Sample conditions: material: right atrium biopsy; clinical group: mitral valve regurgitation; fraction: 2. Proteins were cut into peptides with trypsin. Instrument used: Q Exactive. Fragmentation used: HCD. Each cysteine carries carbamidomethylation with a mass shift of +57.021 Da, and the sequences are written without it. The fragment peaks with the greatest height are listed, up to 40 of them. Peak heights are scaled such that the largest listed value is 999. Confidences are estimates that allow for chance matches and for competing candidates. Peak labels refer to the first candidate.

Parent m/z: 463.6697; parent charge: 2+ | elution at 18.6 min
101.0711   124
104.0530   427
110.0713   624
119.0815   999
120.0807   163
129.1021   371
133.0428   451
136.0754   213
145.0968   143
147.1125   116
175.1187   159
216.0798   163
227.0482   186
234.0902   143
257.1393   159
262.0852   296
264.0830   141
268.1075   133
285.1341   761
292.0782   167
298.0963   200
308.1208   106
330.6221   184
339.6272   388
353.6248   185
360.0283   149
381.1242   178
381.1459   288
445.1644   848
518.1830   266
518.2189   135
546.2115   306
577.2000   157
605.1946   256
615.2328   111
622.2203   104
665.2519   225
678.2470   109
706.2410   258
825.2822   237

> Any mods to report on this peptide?
No modification to report.

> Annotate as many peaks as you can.
381.1242: y3 +CMA
518.1830: y4 +H
665.2519: y5 +F
825.2822: y6 +C
262.0852: b2 +TC
546.2115: b4 +FH
706.2410: b5 +C
353.6248: b5^2+
234.0902: a2
518.2189: a4
678.2470: a5
445.1644: internal CFH
605.1946: internal CFHC
104.0530: imm(M)
110.0713: imm(H)
120.0807: imm(F)
133.0428: imm(C(cam))

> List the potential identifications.
TCFHCMA (very high)

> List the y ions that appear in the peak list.
y3, y4, y5 and y6.

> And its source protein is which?
Cysteine and glycine-rich protein 3 (CSRP3, P50461), residues 33 to 39.

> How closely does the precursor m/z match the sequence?
That is an error of +0.4 ppm, since the calculated m/z is 463.6695.

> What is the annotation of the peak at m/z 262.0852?
Peak at m/z 262.0852, assigned b2: the first 2 residues (TC), charge 1+.